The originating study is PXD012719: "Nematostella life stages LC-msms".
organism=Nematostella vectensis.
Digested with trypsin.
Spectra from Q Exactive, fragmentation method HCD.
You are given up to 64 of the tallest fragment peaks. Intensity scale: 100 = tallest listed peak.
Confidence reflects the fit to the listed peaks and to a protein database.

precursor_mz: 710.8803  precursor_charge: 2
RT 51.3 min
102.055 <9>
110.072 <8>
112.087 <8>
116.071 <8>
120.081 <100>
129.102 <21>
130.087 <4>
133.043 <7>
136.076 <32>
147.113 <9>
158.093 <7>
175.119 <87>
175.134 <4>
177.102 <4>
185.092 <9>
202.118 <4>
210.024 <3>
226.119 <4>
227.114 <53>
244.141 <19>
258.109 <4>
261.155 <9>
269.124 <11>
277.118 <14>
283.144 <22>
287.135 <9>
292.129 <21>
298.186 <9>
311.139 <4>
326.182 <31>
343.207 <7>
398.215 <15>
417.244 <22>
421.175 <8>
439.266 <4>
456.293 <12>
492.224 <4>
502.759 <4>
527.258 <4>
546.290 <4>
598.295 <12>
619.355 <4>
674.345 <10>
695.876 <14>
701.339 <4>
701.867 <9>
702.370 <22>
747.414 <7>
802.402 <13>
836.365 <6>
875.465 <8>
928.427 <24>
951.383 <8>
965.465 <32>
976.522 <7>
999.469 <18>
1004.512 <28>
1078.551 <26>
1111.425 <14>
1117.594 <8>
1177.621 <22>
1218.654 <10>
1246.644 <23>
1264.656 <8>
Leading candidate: SRVIYQQEIER (very strong, 99%)
Modifications: none | Formula: C61H101N19O20 | Calculated monoisotopic mass: 1419.7470 Da | Backbone bonds with an ion: 9 of 10 | Residues whose order the peaks leave open: S1-R2
Peaks accounted for: 102.055 is imm. E | 112.087 is imm. R-NH3 | 136.076 is imm. Y | 158.093 is y(1)-NH3 | 175.119 is y(1) | 227.114 is b(2)-NH3 | 244.141 is b(2) | 258.109 is int. QE | 287.135 is y(2)-NH3 | 292.129 is int. YQ | 326.182 is b(3)-NH3 | 343.207 is b(3) | 417.244 is y(3) | 439.266 is b(4)-NH3 | 456.293 is b(4) | 502.759 is b(8)(2+) | 546.290 is y(4) | 619.355 is b(5) | 674.345 is y(5) | 701.867 is precursor-H2O(2+) | 702.370 is precursor-NH3(2+) | 747.414 is b(6) | 802.402 is y(6) | 875.465 is b(7) | 965.465 is y(7) | 976.522 is a(8) | 1004.512 is b(8) | 1078.551 is y(8) | 1117.594 is b(9) | 1177.621 is y(9) | 1246.644 is b(10)